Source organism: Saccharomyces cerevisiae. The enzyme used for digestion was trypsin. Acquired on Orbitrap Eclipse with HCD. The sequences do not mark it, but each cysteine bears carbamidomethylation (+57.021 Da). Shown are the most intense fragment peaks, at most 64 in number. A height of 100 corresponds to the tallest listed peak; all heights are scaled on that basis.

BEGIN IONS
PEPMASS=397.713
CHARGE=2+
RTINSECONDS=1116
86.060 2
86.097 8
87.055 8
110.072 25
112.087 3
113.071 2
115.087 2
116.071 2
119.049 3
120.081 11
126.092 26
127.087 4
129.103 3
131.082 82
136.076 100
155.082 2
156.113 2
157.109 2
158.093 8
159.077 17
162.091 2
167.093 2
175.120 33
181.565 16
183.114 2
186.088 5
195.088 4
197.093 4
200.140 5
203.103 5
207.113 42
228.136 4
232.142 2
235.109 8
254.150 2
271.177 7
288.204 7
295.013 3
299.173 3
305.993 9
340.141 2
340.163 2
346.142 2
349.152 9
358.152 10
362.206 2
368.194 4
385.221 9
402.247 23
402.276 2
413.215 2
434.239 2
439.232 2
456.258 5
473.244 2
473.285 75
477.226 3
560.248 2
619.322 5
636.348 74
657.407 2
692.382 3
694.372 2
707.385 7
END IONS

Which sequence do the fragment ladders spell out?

The precursor ion at m/z 397.713 carries charge 2+, so its neutral mass is 793.411 Da.

Beginning at water plus a proton (19.018), read the y ions from the C-terminus:
y1 175.120: +156.102 = R
y2 288.204: +113.084 = L/I
y3 402.247: +114.043 = N
y4 473.285: +71.038 = A
y5 636.348: +163.063 = Y
y6 707.385: +71.037 = A
Gap from the last y ion to MH+: 87.03 = S

Match: SAYANLR, calculated mass 793.408 Da. The ladders do not distinguish L from I.

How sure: 99%
Peak identities: 86.10 = immonium L/I, 87.06 = immonium N, 112.09 = immonium R-17, 131.08 = a2, 136.08 = immonium Y, 157.11 = y1-18, 158.09 = y1-17, 159.08 = b2, 175.12 = y1, 186.09 = int(AN), 200.14 = int(NL-28), 207.11 = int(AY-28), 228.14 = int(NL), 235.11 = int(AY), 271.18 = y2-17, 288.20 = y2, 299.17 = int(ANL), 349.15 = int(YAN), 385.22 = y3-17, 402.25 = y3, 456.26 = y4-17, 473.29 = y4, 619.32 = y5-17, 636.35 = y5, 707.39 = y6